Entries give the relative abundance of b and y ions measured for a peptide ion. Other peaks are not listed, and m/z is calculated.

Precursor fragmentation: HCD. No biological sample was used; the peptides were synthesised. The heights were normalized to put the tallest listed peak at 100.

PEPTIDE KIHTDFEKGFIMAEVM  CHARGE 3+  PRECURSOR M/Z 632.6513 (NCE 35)
150.058  100 [y1]
242.186  5 [b2]
249.127  30 [y2]
379.245  12 [b3]
480.293  3 [b4]
500.267  2 [b8++]
528.777  3 [b9++]
595.320  6 [b5]
602.311  11 [b10++]
658.854  13 [b11++]
724.374  12 [b12++]
742.388  4 [b6]
759.892  12 [b13++]
824.414  14 [b14++]
871.431  7 [b7]
873.948  2 [b15++]
999.526  3 [b8]
1056.547  1 [b9]
1203.616  2 [b10]
1316.700  1 [b11]

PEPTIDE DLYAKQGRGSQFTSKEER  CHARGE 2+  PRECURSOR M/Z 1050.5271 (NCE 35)
175.119  53 [y1]
229.118  10 [b2]
304.162  53 [y2]
392.182  19 [b3]
433.204  4 [y3]
463.219  5 [b4]
561.299  4 [y4]
591.314  2 [b5]
648.331  6 [y5]
662.834  2 [y11++]
691.345  4 [y12++]
719.372  7 [b6]
749.379  4 [y6]
755.374  4 [y13++]
776.394  2 [b7]
819.421  4 [y14++]
834.429  5 [b15++]
854.940  4 [y15++]
896.447  3 [y7]
898.950  8 [b16++]
932.495  6 [b8]
936.472  4 [y16++]
963.471  10 [b17++]
989.516  2 [b9]
993.014  100 [y17++]
1024.506  7 [y8]
1111.538  2 [y9]
1168.559  10 [y10]
1204.607  3 [b11]
1351.675  3 [b12]

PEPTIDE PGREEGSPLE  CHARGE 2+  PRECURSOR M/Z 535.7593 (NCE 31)
148.060  34 [y1]
261.145  6 [y2]
285.138  2 [b5++]
313.648  2 [b6++]
357.164  12 [b7++]
358.197  36 [y3]
405.691  100 [b8++]
440.225  2 [b4]
445.229  2 [y4]
462.233  26 [b9++]
569.268  5 [b5]
626.289  5 [b6]
713.321  70 [b7]
923.458  27 [b9]
973.458  3 [y9]

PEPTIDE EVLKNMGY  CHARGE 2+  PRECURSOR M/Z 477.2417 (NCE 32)
182.081  100 [y1]
229.118  17 [b2]
239.103  44 [y2]
342.202  1 [b3]
363.186  3 [y6++]
370.143  5 [y3]
484.186  9 [y4]
584.340  5 [b5]
612.281  58 [y5]
715.381  2 [b6]
725.365  46 [y6]
772.402  2 [b7]
824.433  2 [y7]

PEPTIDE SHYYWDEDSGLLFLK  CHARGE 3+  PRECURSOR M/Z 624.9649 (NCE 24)
147.113  23 [y1]
225.098  22 [b2]
260.197  24 [y2]
317.220  2 [y5++]
369.156  15 [b5++]
388.162  32 [b3]
389.247  19 [y7++]
407.265  44 [y3]
426.669  17 [b6++]
446.761  6 [y8++]
491.190  16 [b7++]
511.282  2 [y9++]
520.349  61 [y4]
548.704  11 [b8++]
551.225  57 [b4]
592.220  11 [b9++]
620.731  4 [b10++]
633.433  30 [y5]
661.835  1 [y11++]
677.273  6 [b11++]
690.455  100 [y6]
733.815  4 [b12++]
737.304  48 [b5]
777.487  97 [y7]
807.349  2 [b13++]
852.331  91 [b6]
892.514  97 [y8]
981.374  32 [b7]
1021.556  23 [y9]
1096.401  25 [b8]
1136.583  10 [y10]
1183.433  1 [b9]
1240.454  12 [b10]
1353.538  7 [b11]